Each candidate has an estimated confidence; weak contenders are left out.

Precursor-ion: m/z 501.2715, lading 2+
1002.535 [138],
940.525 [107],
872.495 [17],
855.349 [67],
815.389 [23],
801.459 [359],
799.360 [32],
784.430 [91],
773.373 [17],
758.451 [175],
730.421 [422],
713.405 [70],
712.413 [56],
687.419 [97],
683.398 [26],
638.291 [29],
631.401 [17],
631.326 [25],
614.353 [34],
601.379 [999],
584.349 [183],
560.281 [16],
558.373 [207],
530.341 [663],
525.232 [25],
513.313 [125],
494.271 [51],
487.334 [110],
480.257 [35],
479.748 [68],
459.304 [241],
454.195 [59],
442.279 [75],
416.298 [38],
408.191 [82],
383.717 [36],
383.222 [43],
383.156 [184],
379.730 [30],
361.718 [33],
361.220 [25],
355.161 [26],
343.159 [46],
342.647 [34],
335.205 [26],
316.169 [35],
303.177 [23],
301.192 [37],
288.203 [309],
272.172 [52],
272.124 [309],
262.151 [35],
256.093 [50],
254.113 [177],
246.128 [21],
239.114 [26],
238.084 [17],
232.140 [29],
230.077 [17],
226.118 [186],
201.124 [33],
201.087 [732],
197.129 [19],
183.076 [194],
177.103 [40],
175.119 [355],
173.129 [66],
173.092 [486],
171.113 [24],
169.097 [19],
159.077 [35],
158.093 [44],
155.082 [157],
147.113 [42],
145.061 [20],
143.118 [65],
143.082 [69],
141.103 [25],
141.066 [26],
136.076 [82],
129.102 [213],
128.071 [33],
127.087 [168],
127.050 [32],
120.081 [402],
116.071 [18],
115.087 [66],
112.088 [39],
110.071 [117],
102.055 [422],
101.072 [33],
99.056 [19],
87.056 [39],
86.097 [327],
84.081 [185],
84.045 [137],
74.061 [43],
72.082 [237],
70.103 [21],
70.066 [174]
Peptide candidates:
- EAAEAAK[Carbamyl]LR | 90%
Elemental formula: C41H72N14O15; Monoisotopic mass: 1000.5302 Da; Error: -1.7 ppm; Explained intensity: 61%; Cleavages seen: 8 of 8; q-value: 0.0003; Protein match: Polyribonucleotide nucleotidyltransferase (pnp, Q9HV59); Position in protein: 604-612; Protein's organism: Pseudomonas aeruginosa; Measured neutral mass: 1000.528 Da; Residues the ladder does not order: none
Identified fragments: [(601.379, "y5"), (201.087, "b2"), (530.341, "y4"), (173.092, "a2"), (102.055, "a1"), (730.421, "y6"), (801.459, "y7"), (175.119, "y1"), (86.097, "imm. L/I"), (272.124, "b3"), (288.203, "y2"), (459.304, "y3"), (183.076, "b2-H2O"), (383.156, "b4-H2O"), (584.349, "y5-NH3"), (254.113, "b3-H2O"), (84.045, "imm. E-H2O"), (513.313, "y4-NH3"), (784.430, "y7-NH3"), (442.279, "y3-NH3"), (143.082, "internal-AA"), (115.087, "internal-AA-CO"), (454.195, "b5-H2O"), (712.413, "y6-H2O"), (343.159, "internal-AAEA"), (158.093, "y1-NH3"), (112.088, "imm. R-NH3"), (301.192, "y5++"), (525.232, "b6-H2O"), (872.495, "y8")]

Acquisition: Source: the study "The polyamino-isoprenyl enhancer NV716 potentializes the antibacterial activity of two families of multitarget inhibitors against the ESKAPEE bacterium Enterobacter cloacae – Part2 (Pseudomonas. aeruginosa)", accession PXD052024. Species sampled: Pseudomonas aeruginosa BWHPSA046. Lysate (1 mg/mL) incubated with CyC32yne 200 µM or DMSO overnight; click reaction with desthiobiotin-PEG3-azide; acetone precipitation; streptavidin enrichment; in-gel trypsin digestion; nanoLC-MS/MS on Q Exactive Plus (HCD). Conditions of this sample: strain: PAO1; material: total cell lysate; extract: streptavidin enrichment of desthiobiotin-clicked proteins. Proteins were subjected to digestion with trypsin. The experiment used Q Exactive Plus as its mass spectrometer. Where isotope peaks gave a fragment's charge, it was converted to its singly charged m/z.